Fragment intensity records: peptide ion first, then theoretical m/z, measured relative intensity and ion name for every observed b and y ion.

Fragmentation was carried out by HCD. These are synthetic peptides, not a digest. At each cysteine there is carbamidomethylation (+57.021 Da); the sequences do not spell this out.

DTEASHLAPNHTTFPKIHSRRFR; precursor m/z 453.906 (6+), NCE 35
<peaks>
m_z=175.119; h=100; id=y1
m_z=217.082; h=28; id=b2
m_z=286.832; h=2; id=y6 3+
m_z=322.187; h=14; id=y2
m_z=324.526; h=13; id=y7 3+
m_z=361.214; h=5; id=y5 2+
m_z=399.576; h=40; id=y9 3+
m_z=429.744; h=26; id=y6 2+
m_z=448.598; h=11; id=y10 3+
m_z=486.286; h=30; id=y7 2+
m_z=515.964; h=20; id=y12 3+
m_z=561.650; h=13; id=y13 3+
m_z=598.860; h=61; id=y9 2+
m_z=599.664; h=6; id=y14 3+
m_z=632.015; h=5; id=y15 3+
m_z=655.694; h=6; id=y16 3+
m_z=672.394; h=19; id=y10 2+
m_z=722.918; h=16; id=y11 2+
m_z=773.442; h=15; id=y12 2+
</peaks>

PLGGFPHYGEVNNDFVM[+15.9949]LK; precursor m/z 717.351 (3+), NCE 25
<peaks>
m_z=147.113; h=11; id=y1
m_z=211.144; h=43; id=b2
m_z=260.197; h=6; id=y2
m_z=268.166; h=9; id=b3
m_z=325.187; h=4; id=b4
m_z=353.687; h=17; id=b7 2+
m_z=407.232; h=5; id=y3
m_z=435.219; h=5; id=b8 2+
m_z=463.730; h=4; id=b9 2+
m_z=472.255; h=10; id=b5
m_z=506.301; h=5; id=y4
m_z=528.251; h=15; id=b10 2+
m_z=569.308; h=4; id=b6
m_z=577.785; h=17; id=b11 2+
m_z=634.807; h=10; id=b12 2+
m_z=653.369; h=9; id=y5
m_z=691.828; h=6; id=b13 2+
m_z=706.367; h=15; id=b7
m_z=722.842; h=5; id=y12 2+
m_z=749.341; h=13; id=b14 2+
m_z=768.396; h=7; id=y6
m_z=839.898; h=18; id=y14 2+
m_z=882.439; h=8; id=y7
m_z=945.928; h=5; id=b17 2+
m_z=970.454; h=100; id=y17 2+
m_z=996.482; h=12; id=y8
m_z=1002.470; h=5; id=b18 2+
m_z=1026.996; h=28; id=y18 2+
m_z=1095.550; h=4; id=y9
m_z=1224.593; h=5; id=y10
m_z=1281.614; h=7; id=y11
m_z=1444.678; h=4; id=y12
</peaks>

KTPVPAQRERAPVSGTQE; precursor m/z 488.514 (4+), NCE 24
<peaks>
m_z=148.060; h=52; id=y1
m_z=230.150; h=13; id=b2
m_z=276.119; h=2; id=y2
m_z=327.203; h=1; id=b3
m_z=426.271; h=1; id=b4
m_z=477.612; h=3; id=b13 3+
m_z=506.623; h=6; id=b14 3+
m_z=525.630; h=24; id=b15 3+
m_z=559.313; h=100; id=b16 3+
m_z=574.636; h=1; id=y16 3+
m_z=601.999; h=65; id=b17 3+
m_z=608.318; h=1; id=y17 3+
m_z=763.390; h=1; id=y14 2+
m_z=838.466; h=8; id=b16 2+
</peaks>

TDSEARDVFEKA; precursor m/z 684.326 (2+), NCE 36
<peaks>
m_z=217.082; h=33; id=b2
m_z=218.150; h=63; id=y2
m_z=304.114; h=7; id=b3
m_z=347.193; h=8; id=y3
m_z=388.164; h=5; id=b7 2+
m_z=433.157; h=3; id=b4
m_z=437.699; h=2; id=b8 2+
m_z=468.251; h=1; id=y8 2+
m_z=494.261; h=5; id=y4
m_z=504.194; h=1; id=b5
m_z=576.288; h=6; id=y10 2+
m_z=593.329; h=2; id=y5
m_z=633.802; h=2; id=y11 2+
m_z=639.802; h=3; id=b11 2+
m_z=660.295; h=9; id=b6
m_z=775.322; h=65; id=b7
m_z=864.457; h=4; id=y7
m_z=874.390; h=55; id=b8
m_z=1021.458; h=64; id=b9
m_z=1064.537; h=6; id=y9
m_z=1150.501; h=100; id=b10
m_z=1266.596; h=5; id=y11
</peaks>

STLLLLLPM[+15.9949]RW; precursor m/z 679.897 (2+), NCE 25
<peaks>
m_z=189.087; h=3; id=b2
m_z=205.097; h=1; id=y1
m_z=302.171; h=22; id=b3
m_z=359.689; h=1; id=y5 2+
m_z=361.198; h=2; id=y2
m_z=415.255; h=33; id=b4
m_z=472.773; h=1; id=y7 2+
m_z=508.234; h=1; id=y3
m_z=528.339; h=29; id=b5
m_z=577.852; h=1; id=b10 2+
m_z=585.857; h=2; id=y9 2+
m_z=605.286; h=100; id=y4
m_z=641.423; h=28; id=b6
m_z=718.370; h=44; id=y5
m_z=754.507; h=9; id=b7
m_z=831.455; h=43; id=y6
m_z=851.560; h=1; id=b8
m_z=944.539; h=25; id=y7
m_z=998.595; h=1; id=b9
m_z=1057.623; h=7; id=y8
m_z=1154.697; h=1; id=b10
m_z=1170.707; h=1; id=y9
</peaks>

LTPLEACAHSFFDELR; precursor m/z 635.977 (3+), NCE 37
<peaks>
m_z=175.119; h=27; id=y1
m_z=215.139; h=38; id=b2
m_z=288.203; h=57; id=y2
m_z=312.192; h=4; id=b3
m_z=417.246; h=45; id=y3
m_z=525.754; h=20; id=y8 2+
m_z=532.273; h=12; id=y4
m_z=561.272; h=5; id=y9 2+
m_z=641.288; h=17; id=y10 2+
m_z=676.806; h=21; id=y11 2+
m_z=679.341; h=24; id=y5
m_z=741.328; h=25; id=y12 2+
m_z=797.870; h=35; id=y13 2+
m_z=826.409; h=40; id=y6
m_z=846.396; h=13; id=y14 2+
m_z=913.441; h=100; id=y7
m_z=1050.500; h=51; id=y8
m_z=1121.537; h=29; id=y9
m_z=1281.568; h=17; id=y10
m_z=1352.605; h=14; id=y11
</peaks>